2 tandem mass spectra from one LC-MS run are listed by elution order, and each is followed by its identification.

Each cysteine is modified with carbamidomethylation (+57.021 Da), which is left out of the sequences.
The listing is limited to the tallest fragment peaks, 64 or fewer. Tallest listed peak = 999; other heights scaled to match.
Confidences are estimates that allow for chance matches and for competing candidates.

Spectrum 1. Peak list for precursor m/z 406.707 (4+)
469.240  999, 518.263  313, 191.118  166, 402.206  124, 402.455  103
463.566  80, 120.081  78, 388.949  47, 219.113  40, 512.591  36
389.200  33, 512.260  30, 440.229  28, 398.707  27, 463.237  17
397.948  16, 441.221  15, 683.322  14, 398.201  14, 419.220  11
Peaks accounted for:
120.081  Imm-F
191.118  a(2)
219.113  b(2)
388.949  y(12)⁴⁺
389.200  y(12)⁴⁺ iso1
398.707  y(6)²⁺
402.206  precursor-H2O⁴⁺
402.455  precursor-NH3⁴⁺
440.229  y(10)³⁺
441.221  y(3)
469.240  y(11)³⁺
518.263  y(12)³⁺
683.322  y(5)
Proposed sequence: AFSQRTHLNQHER
How sure: very strong

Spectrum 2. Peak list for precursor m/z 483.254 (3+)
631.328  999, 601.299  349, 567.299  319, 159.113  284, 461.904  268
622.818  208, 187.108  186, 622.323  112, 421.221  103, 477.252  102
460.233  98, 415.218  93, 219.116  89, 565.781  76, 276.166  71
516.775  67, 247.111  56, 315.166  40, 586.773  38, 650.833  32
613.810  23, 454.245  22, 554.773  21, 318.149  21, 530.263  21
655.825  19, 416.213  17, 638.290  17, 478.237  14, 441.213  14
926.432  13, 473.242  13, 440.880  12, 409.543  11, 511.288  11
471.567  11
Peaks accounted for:
159.113  a(2)
187.108  b(2)
315.166  b(3)
416.213  b(4)
421.221  y(11)³⁺
454.245  y(12)³⁺
460.233  y(8)²⁺
477.252  precursor-H2O³⁺
511.288  b(5)-H2O
516.775  y(9)²⁺
567.299  y(10)²⁺
622.323  y(11)-H2O²⁺
622.818  y(11)-NH3²⁺
631.328  y(11)²⁺
Proposed sequence: SVQTISNEQRASK
How sure: strong

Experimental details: Recorded for this sample: run type: standard. Fragmented by HCD. No biological sample was used; the peptides were synthesised.